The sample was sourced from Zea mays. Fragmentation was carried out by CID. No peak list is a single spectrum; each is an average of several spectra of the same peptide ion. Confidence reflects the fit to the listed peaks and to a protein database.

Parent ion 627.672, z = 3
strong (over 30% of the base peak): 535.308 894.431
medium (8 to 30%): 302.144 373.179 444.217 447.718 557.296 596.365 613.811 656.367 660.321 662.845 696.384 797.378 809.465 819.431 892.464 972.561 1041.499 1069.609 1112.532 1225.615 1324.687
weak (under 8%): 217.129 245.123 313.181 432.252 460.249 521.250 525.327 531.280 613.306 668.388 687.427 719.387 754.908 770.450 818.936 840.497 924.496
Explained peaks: 217.129 a2 | 245.123 b2 | 302.144 b3 | 313.181 int GAAI | 373.179 b4 | 444.217 b5 | 447.718 y7^2+ | 521.250 y8^2+ | 531.280 y4 | 557.296 b6 | 613.306 y10^2+ | 613.811 y10^2+ isotope | 656.367 b7 | 660.321 y5 | 662.845 y11^2+ | 719.387 y12^2+ | 754.908 y13^2+ | 797.378 y6 | 818.936 y15^2+ | 819.431 y15^2+ isotope | 892.464 y16^2+ | 894.431 y7 | 1041.499 y8 | 1112.532 y9 | 1225.615 y10 | 1324.687 y11
Putative peptide: PFGAAIVLAFPHEENLR [99%]
Calculated monoisotopic mass: 1879.9945 Da; Matched intensity: 62%; Cleavages seen: 13 of 16; Order not fixed by the main ion series: E14-R17